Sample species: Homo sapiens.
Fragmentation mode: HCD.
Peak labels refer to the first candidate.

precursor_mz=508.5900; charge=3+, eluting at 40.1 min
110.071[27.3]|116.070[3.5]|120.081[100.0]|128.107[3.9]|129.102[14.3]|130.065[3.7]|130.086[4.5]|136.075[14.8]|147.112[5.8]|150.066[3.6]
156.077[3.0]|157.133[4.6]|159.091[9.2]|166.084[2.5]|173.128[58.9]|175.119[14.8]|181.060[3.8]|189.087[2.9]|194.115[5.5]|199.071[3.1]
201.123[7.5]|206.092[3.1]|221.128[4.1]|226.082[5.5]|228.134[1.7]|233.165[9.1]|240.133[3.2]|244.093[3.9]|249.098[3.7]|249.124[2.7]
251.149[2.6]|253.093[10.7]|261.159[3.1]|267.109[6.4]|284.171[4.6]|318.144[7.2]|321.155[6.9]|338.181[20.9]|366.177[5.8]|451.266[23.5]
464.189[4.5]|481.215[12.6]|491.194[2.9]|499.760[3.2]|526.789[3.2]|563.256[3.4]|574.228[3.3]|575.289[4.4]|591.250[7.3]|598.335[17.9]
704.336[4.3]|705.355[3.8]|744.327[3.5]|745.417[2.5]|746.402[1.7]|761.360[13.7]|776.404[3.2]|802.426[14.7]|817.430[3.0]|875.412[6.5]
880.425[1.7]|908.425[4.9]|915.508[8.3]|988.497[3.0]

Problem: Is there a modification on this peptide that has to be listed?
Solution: No modification to report.

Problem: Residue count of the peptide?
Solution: Residue count: 12.

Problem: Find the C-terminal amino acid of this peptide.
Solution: The residue is arginine (R).

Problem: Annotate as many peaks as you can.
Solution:
| m/z | ion |
|---|---|
| 120.08 | Imm-F |
| 110.07 | Imm-H |
| 451.27 | y3 |
| 338.18 | y2 |
| 598.34 | y4 |
| 175.12 | y1 |
| 136.08 | Imm-Y |
| 802.43 | y6 |
| 761.36 | b7-H2O |
| 253.09 | int DH |
| 233.17 | int FI-CO |
| 915.51 | y7 |
| 591.25 | b5-H2O |
| 321.16 | y2-NH3 |
| 366.18 | int IDH |
| 226.08 | b2-H2O |
| 908.43 | b8-H2O |
| 575.29 | y9-H2O^2+ |
| 704.34 | b6-H2O |
| 244.09 | b2 |
| 526.79 | y8^2+ |
| 261.16 | int FI |
| 251.15 | int HL |
| 228.13 | int NI |

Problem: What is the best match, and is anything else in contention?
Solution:
  ENIDHLGFFIYR, fairly high

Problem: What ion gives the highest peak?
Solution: m/z 120.081 corresponds to Imm-F, i.e. the immonium ion of phenylalanine.